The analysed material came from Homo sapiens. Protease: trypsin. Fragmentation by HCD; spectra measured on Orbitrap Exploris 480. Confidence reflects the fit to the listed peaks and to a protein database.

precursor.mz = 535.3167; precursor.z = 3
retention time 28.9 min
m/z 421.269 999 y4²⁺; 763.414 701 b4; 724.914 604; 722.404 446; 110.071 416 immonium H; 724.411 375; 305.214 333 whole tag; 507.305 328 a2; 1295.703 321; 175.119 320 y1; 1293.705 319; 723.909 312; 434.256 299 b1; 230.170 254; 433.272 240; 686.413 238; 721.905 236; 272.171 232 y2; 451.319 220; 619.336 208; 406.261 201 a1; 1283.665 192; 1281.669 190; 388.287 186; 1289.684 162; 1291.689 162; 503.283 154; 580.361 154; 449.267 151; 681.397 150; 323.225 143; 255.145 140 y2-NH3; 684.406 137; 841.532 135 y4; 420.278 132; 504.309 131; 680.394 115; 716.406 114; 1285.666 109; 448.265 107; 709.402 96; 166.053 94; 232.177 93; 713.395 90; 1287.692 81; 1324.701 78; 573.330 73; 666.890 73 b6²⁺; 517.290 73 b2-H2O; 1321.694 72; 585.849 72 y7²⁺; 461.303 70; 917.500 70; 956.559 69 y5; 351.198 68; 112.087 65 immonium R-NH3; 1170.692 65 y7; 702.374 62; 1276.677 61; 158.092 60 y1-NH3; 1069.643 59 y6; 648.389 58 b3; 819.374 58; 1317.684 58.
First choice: (tmtpro)-ETLDHK(tmtpro)PR
How sure: very strong
Mods: a TMTpro tag on the N-terminus and a TMTpro tag on K6
Elemental formula: C58[13C]14H120N16[15N]4O20
Monoisotopic mass: 1602.9339 Da
Mass error: -3.5 ppm
Explained intensity: 39%
Bond coverage: 6 of 7
Source protein: Dolichyl-diphosphooligosaccharide--protein glycosyltransferase subunit STT3B (STT3B, Q8TCJ2)
Taxon: Homo sapiens
Observed mass: 1602.928 Da